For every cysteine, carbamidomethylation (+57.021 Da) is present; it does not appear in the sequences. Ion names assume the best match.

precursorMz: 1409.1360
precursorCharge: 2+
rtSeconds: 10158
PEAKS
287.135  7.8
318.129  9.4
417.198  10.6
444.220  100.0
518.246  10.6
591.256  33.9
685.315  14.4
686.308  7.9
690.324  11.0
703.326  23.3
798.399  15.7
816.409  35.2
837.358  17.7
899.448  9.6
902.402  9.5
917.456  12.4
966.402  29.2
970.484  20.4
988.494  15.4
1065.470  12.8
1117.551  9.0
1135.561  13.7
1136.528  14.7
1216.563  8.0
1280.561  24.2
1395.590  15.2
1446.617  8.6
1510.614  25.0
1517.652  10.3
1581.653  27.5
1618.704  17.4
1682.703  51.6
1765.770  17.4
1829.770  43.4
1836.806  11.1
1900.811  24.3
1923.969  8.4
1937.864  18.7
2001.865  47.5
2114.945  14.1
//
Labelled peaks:
y4	444.220
y5 +M[Oxidation]	591.256
y6 +V	690.324
y7 +M[Oxidation]	837.358
y8 +E	966.402
y9 +V	1065.470
y12 +GSA	1280.561
y13 +D	1395.590
y14 +D	1510.614
y15 +A	1581.653
y16 +T	1682.703
y17 +F	1829.770
y18 +A	1900.811
y19 +T	2001.865
y20 +I	2114.945
b3 +TTD	318.129
b4 +V	417.198
b5 +T	518.246
b7 +GQ	703.326
b8 +I	816.409
b9 +T	917.456
b10 +A	988.494
b11 +F	1135.561
y8-CH4SO	902.402
y12-CH4SO	1216.563
y14-CH4SO	1446.617
y15-CH4SO	1517.652
y16-CH4SO	1618.704
y17-CH4SO	1765.770
y18-CH4SO	1836.806
y19-CH4SO	1937.864
b7-H2O	685.315
b8-H2O	798.399
b9-H2O	899.448
b10-H2O	970.484
b11-H2O	1117.551
TGQ internal	287.135
Suggested sequence: TTDVTGQITAFTADDGSAVEM[Oxidation]VM[Oxidation]PGDR 0.99
Molecular formula: C115H185N31O47S2 | Precursor error: +3.3 ppm | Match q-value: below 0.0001

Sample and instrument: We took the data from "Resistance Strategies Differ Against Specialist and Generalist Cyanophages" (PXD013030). Sample conditions: organism: Synechococcus; treatment: cyanophage infection. Protein digestion was performed with trypsin. Precursors were fragmented using HCD; instrument: Q Exactive.